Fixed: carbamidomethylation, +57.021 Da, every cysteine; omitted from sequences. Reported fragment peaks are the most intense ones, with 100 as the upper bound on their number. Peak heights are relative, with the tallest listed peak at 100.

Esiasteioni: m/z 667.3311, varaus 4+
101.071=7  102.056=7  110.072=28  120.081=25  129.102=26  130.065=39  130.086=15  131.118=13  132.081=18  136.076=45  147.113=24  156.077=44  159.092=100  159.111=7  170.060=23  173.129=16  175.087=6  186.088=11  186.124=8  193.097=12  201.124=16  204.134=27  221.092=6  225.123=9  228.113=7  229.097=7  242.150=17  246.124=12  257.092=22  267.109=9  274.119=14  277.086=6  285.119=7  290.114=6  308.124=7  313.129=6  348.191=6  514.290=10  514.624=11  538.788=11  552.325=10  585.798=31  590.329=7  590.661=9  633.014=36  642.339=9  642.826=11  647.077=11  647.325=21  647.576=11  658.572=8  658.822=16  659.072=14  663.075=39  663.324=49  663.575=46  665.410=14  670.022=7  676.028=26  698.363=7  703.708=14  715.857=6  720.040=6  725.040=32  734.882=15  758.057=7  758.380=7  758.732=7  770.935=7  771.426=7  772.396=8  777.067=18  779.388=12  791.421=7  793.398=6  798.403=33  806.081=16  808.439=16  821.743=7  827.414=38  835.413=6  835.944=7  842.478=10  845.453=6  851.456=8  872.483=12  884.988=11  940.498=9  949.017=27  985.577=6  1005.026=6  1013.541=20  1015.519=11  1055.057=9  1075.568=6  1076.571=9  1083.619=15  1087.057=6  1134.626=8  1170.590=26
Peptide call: WSGYM[Oxidation]EGAVEAGERAAREVLNGLGK
ID confidence: 0.99
Close rivals: none found
Molecular formula: C114H180N34O38S
Calculated monoisotopic mass: 2665.2918 Da
Error: +1.3 ppm
Intensity explained: 48%
Species: Homo sapiens
Ion assignments: 159.092: immonium W | 663.324: prec-NH3 4+ 13C | 663.575: prec-NH3 4+ 13C2 | 136.076: immonium Y | 663.075: prec-NH3 4+ | 827.414: y_24 3+ | 633.014: y_19 3+ | 798.403: y_23 3+ | 725.040: y_21 3+ | 204.134: y_2 | 949.017: y_19 2+ | 676.028: y_20 3+ | 129.102: y_1-H2O | 147.113: y_1 | 1013.541: y_20 2+ | 130.086: y_1-NH3 | 274.119: b_2 | 246.124: a_2 | 779.388: y_22 3+ | 514.624: y_15 3+ 13C | 884.988: y_17 2+ | 514.290: y_15 3+ | 1055.057: y_21-CH4SO 2+ | 940.498: y_19-NH3 2+ | 590.661: y_17 3+ 13C | 186.124: y_2-H2O | 308.124: SGY internal | 590.329: y_17 3+ | 159.111: y_3 2+ | 770.935: y_15 2+ | 102.056: immonium E | 985.577: y_9 | 1087.057: y_21 2+ | 290.114: SGY-H2O internal | 313.129: b_3-H2O | 1005.026: y_20-NH3 2+

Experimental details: The sample under study is from Homo sapiens. The sample: method: Q Exactive, LC-MS/MS. Digestion protease: trypsin. MS2 fragmentation method: HCD.